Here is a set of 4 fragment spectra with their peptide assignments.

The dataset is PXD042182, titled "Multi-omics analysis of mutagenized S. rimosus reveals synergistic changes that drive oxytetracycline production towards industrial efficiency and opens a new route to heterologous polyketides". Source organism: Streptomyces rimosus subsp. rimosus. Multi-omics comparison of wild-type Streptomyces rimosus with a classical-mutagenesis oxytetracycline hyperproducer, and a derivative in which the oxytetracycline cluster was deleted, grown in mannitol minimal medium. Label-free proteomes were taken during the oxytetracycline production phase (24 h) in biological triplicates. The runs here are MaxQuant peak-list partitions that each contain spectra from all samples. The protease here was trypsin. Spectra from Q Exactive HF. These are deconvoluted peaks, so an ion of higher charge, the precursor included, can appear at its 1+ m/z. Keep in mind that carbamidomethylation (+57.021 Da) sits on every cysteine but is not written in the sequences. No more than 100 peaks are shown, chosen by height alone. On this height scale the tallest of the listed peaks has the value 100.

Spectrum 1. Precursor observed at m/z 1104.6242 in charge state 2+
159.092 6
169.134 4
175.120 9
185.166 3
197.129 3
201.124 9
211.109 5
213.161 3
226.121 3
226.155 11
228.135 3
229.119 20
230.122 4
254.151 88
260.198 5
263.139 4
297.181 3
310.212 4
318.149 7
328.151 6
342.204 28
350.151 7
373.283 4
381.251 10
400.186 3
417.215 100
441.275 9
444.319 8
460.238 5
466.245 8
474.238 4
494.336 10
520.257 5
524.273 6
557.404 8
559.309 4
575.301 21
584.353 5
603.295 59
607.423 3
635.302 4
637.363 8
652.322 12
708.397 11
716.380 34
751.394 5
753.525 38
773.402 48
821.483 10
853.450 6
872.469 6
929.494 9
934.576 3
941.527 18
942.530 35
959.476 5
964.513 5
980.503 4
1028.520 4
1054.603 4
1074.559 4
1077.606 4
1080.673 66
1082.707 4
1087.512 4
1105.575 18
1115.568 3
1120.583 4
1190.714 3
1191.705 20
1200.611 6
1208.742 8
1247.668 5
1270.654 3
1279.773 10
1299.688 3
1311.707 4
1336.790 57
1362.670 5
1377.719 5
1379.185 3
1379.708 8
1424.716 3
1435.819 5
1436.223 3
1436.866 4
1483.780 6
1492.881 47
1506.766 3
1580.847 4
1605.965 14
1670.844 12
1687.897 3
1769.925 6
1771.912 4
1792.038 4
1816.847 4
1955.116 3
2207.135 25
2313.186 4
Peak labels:
m/z 159.092: Imm-W
m/z 169.134: int PV-CO
m/z 185.166: int VL-CO
m/z 197.129: int PV
m/z 213.161: int VL
m/z 226.121: int QP
m/z 226.155: a2
m/z 228.135: int VGA
m/z 254.151: b2
m/z 260.198: y2
m/z 310.212: int PVL
m/z 328.151: int PTE
m/z 350.151: int YW
m/z 373.283: y3
m/z 381.251: int PVLA
m/z 400.186: b3-NH3
m/z 417.215: b3
m/z 444.319: y4
m/z 494.336: int PVLAI
m/z 520.257: int YWLG
m/z 524.273: int PTEPV
m/z 557.404: y5
m/z 575.301: a4
m/z 603.295: b4
m/z 607.423: int PVLAIL
m/z 637.363: int PTEPVL
m/z 716.380: b5
m/z 753.525: y7
m/z 773.402: b6
m/z 872.469: b7
m/z 929.494: b8
m/z 1080.673: y10
m/z 1190.714: y11-H2O
m/z 1191.705: y11-NH3
m/z 1279.773: y12
m/z 1336.790: y13
m/z 1492.881: y15
m/z 1605.965: y16
m/z 1792.038: y17
m/z 1955.116: y18
Sequence: [Delta:H(2)C(2)]-VQYWLGVGAQPTEPVLAILK
Estimated probability: 0.90
Not ruled out: none close
Explained intensity: 64%

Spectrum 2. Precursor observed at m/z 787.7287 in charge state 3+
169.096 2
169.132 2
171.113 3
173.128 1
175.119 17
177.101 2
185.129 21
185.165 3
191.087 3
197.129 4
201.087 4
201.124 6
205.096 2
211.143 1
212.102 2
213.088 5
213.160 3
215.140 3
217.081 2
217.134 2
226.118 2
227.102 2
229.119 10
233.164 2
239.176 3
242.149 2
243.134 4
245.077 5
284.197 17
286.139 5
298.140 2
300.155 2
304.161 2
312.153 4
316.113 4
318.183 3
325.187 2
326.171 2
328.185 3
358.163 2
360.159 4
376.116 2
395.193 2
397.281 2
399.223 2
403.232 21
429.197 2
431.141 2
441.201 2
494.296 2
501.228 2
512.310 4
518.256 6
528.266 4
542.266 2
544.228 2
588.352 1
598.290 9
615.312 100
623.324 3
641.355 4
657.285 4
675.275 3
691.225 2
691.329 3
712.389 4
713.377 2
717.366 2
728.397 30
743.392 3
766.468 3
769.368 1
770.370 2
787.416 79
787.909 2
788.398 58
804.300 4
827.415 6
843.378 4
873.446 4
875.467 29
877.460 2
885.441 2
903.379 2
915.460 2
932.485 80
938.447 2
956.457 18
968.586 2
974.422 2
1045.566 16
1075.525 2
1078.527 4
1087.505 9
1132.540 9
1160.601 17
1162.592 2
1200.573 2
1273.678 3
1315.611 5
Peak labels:
m/z 171.113: int LG
m/z 175.119: y1
m/z 177.101: int GF-CO
m/z 185.129: b2
m/z 185.165: int LV-CO
m/z 201.087: int EA
m/z 201.124: int LD-CO
m/z 205.096: int GF
m/z 211.143: int LP
m/z 213.088: int PD
m/z 213.160: int LV
m/z 217.081: int DE-CO
m/z 229.119: int LD
m/z 245.077: int DE
m/z 284.197: b3
m/z 286.139: int DLG
m/z 304.161: y2
m/z 312.153: int PDV
m/z 316.113: int DEA
m/z 318.183: int LGF
m/z 326.171: int LPD
m/z 328.185: int VLD
m/z 358.163: int LDE
m/z 360.159: int MLD
m/z 376.116: int DEM
m/z 397.281: b4
m/z 399.223: int LDLG
m/z 403.232: y3
m/z 429.197: int LDEA
m/z 431.141: int DEAD
m/z 441.201: int PDVE
m/z 494.296: b5-H2O
m/z 501.228: y4-NH3
m/z 512.310: b5
m/z 518.256: y4
m/z 598.290: y5-NH3
m/z 615.312: y5
m/z 641.355: b6
m/z 712.389: b7
m/z 728.397: y6
m/z 827.415: b8
m/z 875.467: y7
m/z 915.460: y8-NH3
m/z 932.485: y8
m/z 938.447: b9-H2O
m/z 956.457: b9
m/z 1045.566: y9
m/z 1087.505: b10
m/z 1160.601: y10
m/z 1200.573: b11
m/z 1273.678: y11
m/z 1315.611: b12
Sequence: ALVLDEADEMLDLGFLPDVER via the M+1 peak
Estimated probability: 0.99
Not ruled out: none close
Explained intensity: 67%

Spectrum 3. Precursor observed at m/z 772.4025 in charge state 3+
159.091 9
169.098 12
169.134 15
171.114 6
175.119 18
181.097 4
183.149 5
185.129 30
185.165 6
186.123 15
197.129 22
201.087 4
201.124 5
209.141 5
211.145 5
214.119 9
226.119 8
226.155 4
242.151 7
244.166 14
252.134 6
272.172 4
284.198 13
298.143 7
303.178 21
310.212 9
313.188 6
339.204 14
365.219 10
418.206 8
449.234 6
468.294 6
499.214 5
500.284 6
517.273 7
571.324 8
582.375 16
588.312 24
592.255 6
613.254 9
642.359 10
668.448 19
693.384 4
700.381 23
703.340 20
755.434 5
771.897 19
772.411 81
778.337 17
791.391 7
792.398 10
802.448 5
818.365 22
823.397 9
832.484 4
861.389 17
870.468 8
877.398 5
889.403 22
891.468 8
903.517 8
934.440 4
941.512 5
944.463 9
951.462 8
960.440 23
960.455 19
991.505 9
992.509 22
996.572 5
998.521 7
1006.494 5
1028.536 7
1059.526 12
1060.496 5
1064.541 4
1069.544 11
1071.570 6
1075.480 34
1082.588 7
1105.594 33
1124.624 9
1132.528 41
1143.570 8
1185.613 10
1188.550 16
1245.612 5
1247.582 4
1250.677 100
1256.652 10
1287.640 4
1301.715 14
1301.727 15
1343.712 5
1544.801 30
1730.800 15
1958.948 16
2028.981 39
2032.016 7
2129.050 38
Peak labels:
m/z 175.119: y1
m/z 185.129: b2
m/z 242.151: int VAA
m/z 252.134: int PPG
m/z 284.198: b3
m/z 303.178: y3
m/z 418.206: y4
m/z 517.273: y5
m/z 582.375: b6
m/z 588.312: y6
m/z 703.340: y7
m/z 818.365: y8
m/z 889.403: y9
m/z 960.440: y10
m/z 996.572: b10
m/z 1124.624: b11
m/z 1188.550: y12
m/z 1730.800: y17
m/z 2028.981: y20
Sequence: ALVAARPPGYQLDAADDAVDAGR via the M+3 peak
Estimated probability: 0.90
Not ruled out: none close
Explained intensity: 24%

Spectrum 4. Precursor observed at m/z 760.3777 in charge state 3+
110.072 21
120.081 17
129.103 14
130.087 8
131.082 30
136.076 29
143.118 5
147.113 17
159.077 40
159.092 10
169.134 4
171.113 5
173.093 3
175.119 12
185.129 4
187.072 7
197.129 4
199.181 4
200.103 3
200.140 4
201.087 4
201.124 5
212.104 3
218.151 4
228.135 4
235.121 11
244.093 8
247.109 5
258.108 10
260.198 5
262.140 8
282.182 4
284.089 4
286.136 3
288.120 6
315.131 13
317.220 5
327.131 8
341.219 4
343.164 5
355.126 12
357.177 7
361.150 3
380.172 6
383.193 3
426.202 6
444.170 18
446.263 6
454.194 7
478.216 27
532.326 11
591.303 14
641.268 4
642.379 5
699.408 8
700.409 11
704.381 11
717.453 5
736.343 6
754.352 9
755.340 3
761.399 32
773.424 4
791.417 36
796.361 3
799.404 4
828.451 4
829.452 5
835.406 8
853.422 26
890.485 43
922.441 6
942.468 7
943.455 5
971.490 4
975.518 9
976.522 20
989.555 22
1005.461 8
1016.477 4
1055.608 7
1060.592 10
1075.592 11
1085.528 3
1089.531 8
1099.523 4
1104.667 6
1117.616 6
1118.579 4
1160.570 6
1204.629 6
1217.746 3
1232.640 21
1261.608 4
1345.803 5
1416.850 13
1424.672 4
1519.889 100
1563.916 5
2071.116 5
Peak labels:
m/z 110.072: Imm-H
m/z 120.081: Imm-F
m/z 129.103: y1-H2O
m/z 130.087: y1-NH3
m/z 136.076: Imm-Y
m/z 147.113: y1
m/z 235.121: b2
m/z 244.093: int AGD
m/z 260.198: y2
m/z 315.131: int QDA
m/z 357.177: int AGDL
m/z 380.172: b3-H2O
m/z 446.263: y4
m/z 641.268: b6
m/z 736.343: b7-H2O
m/z 754.352: b7
m/z 835.406: b8-H2O
m/z 853.422: b8
m/z 942.468: y9
m/z 1016.477: b9
m/z 1089.531: y10
m/z 1099.523: b10-H2O
m/z 1160.570: y11
m/z 1261.608: y12
m/z 1424.672: y13
Sequence: HPYAGDLVYTAFSGSHQDAIK via the M+2 peak
Estimated probability: 0.90
Not ruled out: none close
Explained intensity: 25%